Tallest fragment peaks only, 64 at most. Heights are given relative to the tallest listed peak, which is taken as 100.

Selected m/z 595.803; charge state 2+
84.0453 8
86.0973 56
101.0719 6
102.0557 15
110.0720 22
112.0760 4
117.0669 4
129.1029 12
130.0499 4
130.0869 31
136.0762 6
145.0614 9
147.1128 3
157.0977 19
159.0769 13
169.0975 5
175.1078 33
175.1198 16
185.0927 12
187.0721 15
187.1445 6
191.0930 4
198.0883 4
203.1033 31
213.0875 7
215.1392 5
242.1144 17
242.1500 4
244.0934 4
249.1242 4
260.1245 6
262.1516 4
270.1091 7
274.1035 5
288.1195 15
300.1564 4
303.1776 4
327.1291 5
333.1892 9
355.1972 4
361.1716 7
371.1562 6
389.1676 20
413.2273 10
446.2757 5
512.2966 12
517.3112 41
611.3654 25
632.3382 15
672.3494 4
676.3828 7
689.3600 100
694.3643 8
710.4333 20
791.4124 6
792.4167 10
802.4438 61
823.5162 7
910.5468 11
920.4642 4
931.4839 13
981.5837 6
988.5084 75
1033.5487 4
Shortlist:
#1 TTGEIGDALASR 99%
Modifications: none
Calculated monoisotopic mass: 1189.5939 Da
Explained intensity: 66%
Protein: 3-isopropylmalate dehydrogenase (leuB, A0ABY3Z2S9)
Residues: 332-343
Organism: Streptomyces rimosus
Precursor neutral mass: 1189.591 Da
Order not shown by the fragments: none
Annotation: 84.0453 -> immonium E-H2O; 86.0973 -> immonium L/I; 102.0557 -> immonium E; 159.0769 -> int TG; 175.1078 -> a(2); 175.1198 -> y(1); 185.0927 -> b(2)-H2O; 187.0721 -> int GE; 203.1033 -> b(2); 242.1144 -> b(3)-H2O; 244.0934 -> int GDA; 260.1245 -> b(3); 262.1516 -> y(2); 270.1091 -> int TGE-H2O; 288.1195 -> int TGE; 300.1564 -> int GEI; 333.1892 -> y(3); 361.1716 -> a(4); 371.1562 -> b(4)-H2O; 389.1676 -> b(4); 446.2757 -> y(4); 517.3112 -> y(5); 632.3382 -> y(6); 689.3600 -> y(7); 802.4438 -> y(8); 931.4839 -> y(9); 988.5084 -> y(10)

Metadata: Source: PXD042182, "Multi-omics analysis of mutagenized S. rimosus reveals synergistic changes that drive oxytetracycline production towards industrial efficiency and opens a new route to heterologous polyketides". In terms of species, the sample is from Streptomyces rimosus subsp. rimosus. Sample details: material: cells. For digestion, trypsin was used. Data were collected on Q Exactive HF. The peak lists were processed by MaxQuant, which moves fragments of known charge to their 1+ m/z.